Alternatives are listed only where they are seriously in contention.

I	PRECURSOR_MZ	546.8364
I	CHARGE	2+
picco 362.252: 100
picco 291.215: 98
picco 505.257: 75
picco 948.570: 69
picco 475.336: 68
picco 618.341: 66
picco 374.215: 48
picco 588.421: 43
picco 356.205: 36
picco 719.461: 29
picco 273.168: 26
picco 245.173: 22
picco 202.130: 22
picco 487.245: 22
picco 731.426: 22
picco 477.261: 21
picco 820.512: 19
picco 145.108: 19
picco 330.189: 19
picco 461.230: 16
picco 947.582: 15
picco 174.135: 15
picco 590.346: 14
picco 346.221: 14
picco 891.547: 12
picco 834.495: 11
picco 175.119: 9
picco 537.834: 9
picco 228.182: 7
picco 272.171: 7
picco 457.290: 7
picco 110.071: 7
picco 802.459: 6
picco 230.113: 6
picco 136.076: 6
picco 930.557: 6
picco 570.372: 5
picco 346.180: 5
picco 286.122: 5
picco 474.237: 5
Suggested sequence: (itraq4)-GATMLLAK(itraq4)
Confidence: 0.99
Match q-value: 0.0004 | Source protein: Methylmalonate-semialdehyde/malonate-semialdehyde dehydrogenase [acylating], mitochondrial (Aldh6a1, Q9EQ20) | Location: 216-223 | Taxon: Mus musculus | Precursor neutral mass: 1091.658 Da
Assigned peaks: 145.108: tag ion, 174.135: a1, 202.130: b1, 245.173: a2, 273.168: b2, 291.215: y1, 346.180: internal-TML, 346.221: a3, 356.205: b3-H2O, 362.252: y2, 374.215: b3, 475.336: y3, 477.261: a4, 487.245: b4-H2O, 505.257: b4, 537.834: prec-H2O++, 588.421: y4, 590.346: a5, 618.341: b5, 719.461: y5, 731.426: b6, 802.459: b7, 820.512: y6, 891.547: y7

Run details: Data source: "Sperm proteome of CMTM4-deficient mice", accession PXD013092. This one is from Mus musculus. Peptides were produced with trypsin as the protease. Source instrument: Q Exactive.